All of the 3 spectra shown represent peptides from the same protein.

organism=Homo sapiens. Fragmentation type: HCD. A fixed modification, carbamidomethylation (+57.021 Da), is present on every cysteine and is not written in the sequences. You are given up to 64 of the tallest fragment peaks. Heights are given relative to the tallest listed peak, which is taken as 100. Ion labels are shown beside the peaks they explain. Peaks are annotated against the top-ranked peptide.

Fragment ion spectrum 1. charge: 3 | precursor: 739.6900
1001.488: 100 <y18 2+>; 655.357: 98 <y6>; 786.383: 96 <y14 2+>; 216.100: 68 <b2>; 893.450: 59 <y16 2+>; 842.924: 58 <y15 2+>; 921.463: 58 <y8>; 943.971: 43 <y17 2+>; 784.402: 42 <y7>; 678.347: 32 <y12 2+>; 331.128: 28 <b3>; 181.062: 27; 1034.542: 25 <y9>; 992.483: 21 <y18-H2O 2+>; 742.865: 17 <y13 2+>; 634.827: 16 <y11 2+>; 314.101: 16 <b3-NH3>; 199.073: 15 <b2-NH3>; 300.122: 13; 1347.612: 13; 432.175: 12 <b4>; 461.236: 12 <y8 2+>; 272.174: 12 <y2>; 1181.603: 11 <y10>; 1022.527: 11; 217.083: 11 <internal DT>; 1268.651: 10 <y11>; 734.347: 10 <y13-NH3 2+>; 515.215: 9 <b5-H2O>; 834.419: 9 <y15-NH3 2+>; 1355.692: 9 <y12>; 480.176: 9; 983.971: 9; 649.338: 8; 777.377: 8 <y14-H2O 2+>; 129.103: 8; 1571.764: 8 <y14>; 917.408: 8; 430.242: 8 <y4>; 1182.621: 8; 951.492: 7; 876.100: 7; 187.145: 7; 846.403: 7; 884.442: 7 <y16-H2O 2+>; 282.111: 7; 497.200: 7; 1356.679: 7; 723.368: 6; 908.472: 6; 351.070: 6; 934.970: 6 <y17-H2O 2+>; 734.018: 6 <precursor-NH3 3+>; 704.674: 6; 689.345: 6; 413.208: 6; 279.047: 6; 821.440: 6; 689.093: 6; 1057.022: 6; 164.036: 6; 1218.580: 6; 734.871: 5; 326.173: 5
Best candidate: SQDTTLSESSFLHEPQGTPR, near certain

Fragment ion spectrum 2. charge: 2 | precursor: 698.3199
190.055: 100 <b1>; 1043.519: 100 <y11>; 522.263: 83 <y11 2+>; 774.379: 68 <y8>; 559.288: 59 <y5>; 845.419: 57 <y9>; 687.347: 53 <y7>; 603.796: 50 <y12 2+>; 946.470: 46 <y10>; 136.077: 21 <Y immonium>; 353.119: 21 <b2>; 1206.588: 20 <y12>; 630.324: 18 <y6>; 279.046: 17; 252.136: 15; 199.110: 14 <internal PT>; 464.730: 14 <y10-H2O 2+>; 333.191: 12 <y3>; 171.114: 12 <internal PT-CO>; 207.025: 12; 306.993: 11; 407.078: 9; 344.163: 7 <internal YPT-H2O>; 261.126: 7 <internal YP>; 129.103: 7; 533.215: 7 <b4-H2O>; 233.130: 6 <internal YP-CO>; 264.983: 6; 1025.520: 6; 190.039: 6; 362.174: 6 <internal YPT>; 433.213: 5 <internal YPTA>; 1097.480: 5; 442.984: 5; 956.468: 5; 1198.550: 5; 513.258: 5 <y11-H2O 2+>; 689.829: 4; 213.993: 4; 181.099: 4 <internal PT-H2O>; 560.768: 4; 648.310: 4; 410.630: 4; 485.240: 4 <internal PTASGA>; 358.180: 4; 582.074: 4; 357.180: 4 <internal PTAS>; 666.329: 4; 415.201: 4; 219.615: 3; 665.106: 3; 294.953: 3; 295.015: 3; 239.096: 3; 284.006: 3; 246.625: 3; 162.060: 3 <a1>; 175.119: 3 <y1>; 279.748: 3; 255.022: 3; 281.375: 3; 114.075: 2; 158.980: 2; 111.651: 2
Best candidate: [Acetyl]-M[Oxidation]YPTASGAPEASR, near certain

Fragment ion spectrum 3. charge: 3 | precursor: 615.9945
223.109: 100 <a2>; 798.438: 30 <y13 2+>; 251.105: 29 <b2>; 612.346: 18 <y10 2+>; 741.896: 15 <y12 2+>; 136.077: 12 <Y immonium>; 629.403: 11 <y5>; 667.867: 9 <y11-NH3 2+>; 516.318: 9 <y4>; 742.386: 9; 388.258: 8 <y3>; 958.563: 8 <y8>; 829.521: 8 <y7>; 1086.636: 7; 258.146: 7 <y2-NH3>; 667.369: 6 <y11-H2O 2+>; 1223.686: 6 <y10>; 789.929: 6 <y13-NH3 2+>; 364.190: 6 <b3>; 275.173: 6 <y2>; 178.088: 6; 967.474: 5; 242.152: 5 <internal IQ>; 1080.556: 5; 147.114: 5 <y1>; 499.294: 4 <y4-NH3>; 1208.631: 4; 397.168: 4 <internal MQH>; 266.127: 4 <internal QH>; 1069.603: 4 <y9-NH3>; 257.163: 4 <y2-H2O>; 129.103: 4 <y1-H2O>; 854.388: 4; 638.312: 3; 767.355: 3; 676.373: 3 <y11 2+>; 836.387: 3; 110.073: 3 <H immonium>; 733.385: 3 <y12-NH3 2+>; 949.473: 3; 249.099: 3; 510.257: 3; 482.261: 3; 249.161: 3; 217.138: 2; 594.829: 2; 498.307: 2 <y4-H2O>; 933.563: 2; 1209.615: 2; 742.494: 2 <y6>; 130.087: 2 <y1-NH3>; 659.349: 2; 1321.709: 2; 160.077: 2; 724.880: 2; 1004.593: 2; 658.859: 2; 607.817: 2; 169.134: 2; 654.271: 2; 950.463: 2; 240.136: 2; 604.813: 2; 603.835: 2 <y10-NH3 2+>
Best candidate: SYLMQHQESIIQLQK, near certain

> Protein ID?
Protein phosphatase Slingshot homolog 1 (SSH1, Q8WYL5).

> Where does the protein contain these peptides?
MYPTASGAPEASR (653-665), SYLMQHQESIIQLQK (804-818), SQDTTLSESSFLHEPQGTPR (1004-1023).

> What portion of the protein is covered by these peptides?
Sequence coverage is 5% (48 of 1049 residues).